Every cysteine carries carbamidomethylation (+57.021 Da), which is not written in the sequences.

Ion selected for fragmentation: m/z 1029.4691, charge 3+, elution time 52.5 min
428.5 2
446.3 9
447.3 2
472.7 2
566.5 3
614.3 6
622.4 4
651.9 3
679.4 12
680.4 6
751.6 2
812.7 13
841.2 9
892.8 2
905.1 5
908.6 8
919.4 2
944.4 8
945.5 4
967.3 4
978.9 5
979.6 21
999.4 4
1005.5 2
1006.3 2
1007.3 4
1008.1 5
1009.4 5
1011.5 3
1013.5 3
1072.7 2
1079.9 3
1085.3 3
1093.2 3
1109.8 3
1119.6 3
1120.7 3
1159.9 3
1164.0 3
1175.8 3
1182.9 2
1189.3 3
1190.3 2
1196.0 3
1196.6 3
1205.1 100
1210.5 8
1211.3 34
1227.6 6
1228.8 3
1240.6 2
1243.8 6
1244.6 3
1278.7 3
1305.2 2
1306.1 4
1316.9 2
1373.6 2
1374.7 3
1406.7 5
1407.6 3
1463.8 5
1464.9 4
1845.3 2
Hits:
  GLP(+15.99)GPP(+15.99)GAP(+15.99)GPQGFQGPPGEP(+15.99)GEP(+15.99)GGSGP(+15.99)MGPR (speculative, 15%)
  GLP(+15.99)GP(+15.99)P(+15.99)GAPGPQGFQGPP(+15.99)GEPGEP(+15.99)GGSGP(+15.99)MGPR (speculative, 15%)
The fragments leave the site open.
Identified fragments (best match):
| m/z | ion |
|---|---|
| 622.4 | y13²⁺ |
| 679.4 | b8 |
| 680.4 | b8 isotope |
| 812.7 | y17²⁺ |
| 841.2 | y18²⁺ |
| 905.1 | y19²⁺ |
| 944.4 | y10 |
| 945.5 | y10 isotope |
| 1278.7 | b14 |
| 1305.2 | b29-H2O²⁺ |
| 1373.6 | y29²⁺ |
| 1406.7 | b15 |
| 1407.6 | b15 isotope |
| 1463.8 | b16 |
| 1464.9 | b16 isotope |

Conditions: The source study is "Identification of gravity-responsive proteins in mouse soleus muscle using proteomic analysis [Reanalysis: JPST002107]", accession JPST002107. The sample analysed here came from Mus musculus. Recorded for this sample: strain: C57BL/6J; material: soleus muscle; treatment: hypergravity. The digestion used trypsin. Acquisition instrument: LTQ Orbitrap Elite. Expect fragment mass errors of up to 0.5 m/z.